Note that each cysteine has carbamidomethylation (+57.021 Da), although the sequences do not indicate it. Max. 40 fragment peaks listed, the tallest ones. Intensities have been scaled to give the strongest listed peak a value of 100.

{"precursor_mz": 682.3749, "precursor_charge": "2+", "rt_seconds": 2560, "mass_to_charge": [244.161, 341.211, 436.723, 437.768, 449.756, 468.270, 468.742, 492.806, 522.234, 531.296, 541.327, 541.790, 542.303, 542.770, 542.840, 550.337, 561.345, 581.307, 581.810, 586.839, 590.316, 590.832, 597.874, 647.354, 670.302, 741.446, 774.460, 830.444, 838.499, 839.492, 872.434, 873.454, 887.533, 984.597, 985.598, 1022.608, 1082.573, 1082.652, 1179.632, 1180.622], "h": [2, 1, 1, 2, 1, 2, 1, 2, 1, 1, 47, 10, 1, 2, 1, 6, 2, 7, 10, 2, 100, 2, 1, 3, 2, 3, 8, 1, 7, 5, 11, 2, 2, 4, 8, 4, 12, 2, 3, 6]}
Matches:
#1 ALPPLPRPPT[Phospho]PK (confidence 99%)
PTMs: phosphorylation on T10
Monoisotopic mass: 1362.7425 Da
Precursor error: -5.3 ppm
Intensity explained: 74%
Backbone bonds with an ion: 4 of 11
Protein match: NAD-dependent protein deacylase sirtuin-6 (SIRT6, Q8N6T7)
Protein positions: 285-296
Taxon: Homo sapiens
Measured neutral mass: 1362.735 Da
Order not shown by the fragments: A1-L2, P4-L5, P6-P8, P9-K12
Matched peaks:
436.723	y7²⁺
492.806	y9-H3PO4²⁺
522.234	y4
541.327	y10-H3PO4²⁺
541.790	y9²⁺
561.345	internal PPLPR
581.307	y10-H2O²⁺
590.316	y10²⁺
597.874	y11-H3PO4²⁺
774.460	y7-H3PO4
872.434	y7
984.597	y9-H3PO4
1022.608	b10-H3PO4
1082.573	y9
1179.632	y10

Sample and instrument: The specimen is from Homo sapiens. Digested with trypsin. The data come from autoflex.